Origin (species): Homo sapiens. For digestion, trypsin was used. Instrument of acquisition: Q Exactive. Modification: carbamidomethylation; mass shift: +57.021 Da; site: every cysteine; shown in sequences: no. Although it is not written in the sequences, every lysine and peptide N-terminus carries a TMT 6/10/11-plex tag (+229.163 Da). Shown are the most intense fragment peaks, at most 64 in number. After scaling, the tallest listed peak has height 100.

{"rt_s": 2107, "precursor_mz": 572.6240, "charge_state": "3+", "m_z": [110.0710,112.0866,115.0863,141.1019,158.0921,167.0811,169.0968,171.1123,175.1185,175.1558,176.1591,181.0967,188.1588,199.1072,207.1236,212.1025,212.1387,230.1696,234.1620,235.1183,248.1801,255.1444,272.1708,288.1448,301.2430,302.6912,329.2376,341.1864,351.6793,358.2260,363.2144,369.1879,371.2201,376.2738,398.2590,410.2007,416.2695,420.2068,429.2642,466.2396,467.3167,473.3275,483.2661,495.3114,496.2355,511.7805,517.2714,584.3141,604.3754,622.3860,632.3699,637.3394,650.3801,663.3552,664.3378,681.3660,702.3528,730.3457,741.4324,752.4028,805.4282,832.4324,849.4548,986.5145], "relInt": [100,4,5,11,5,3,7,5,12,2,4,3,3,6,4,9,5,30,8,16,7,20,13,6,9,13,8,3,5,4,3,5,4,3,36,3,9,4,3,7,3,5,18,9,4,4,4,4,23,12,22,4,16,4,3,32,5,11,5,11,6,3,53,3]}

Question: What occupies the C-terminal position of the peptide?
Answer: It is arginine (R).

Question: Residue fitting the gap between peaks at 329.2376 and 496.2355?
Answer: The residue matching the gap of 166.9979 is serine (S) with phosphorylation, residue mass 166.9984.

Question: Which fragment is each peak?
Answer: y1 175.1185, y2 272.1708, y4 483.2661, y5 584.3141, y6 681.3660, y6++ 341.1864, y7 752.4028, y8 849.4548, y9 986.5145, b1 329.2376, b2 496.2355, b4 730.3457, y1-NH3 158.0921, y2-NH3 255.1444, y3-NH3 369.1879, y4-NH3 466.2396, y6-H2O 663.3552, y6-NH3 664.3378, y8-NH3 832.4324, b2-H3PO4 398.2590, b3-H3PO4 495.3114, b4-H3PO4 632.3699, a1 301.2430, a4 702.3528, int(PA-CO) 141.1019, int(PA) 169.0968, int(PT-CO) 171.1123, int(PT-H2O) 181.0967, int(PT) 199.1072, int(PH-CO) 207.1236, int(PN) 212.1025, int(PH) 235.1183, int(PTPN) 410.2007, H immonium 110.0710, R-NH3 immonium 112.0866, cleaved tag 230.1696

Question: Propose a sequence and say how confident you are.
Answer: VS[Phospho]PHHPAPTPNPR
Estimated probability: 0.99

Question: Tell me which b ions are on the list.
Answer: b1, b2 and b4.

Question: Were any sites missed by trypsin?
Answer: Missed cleavages: none.

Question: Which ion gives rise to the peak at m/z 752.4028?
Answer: At m/z 752.4028 the ion is y7, which denotes the last 7 residues (APTPNPR), charge 1+.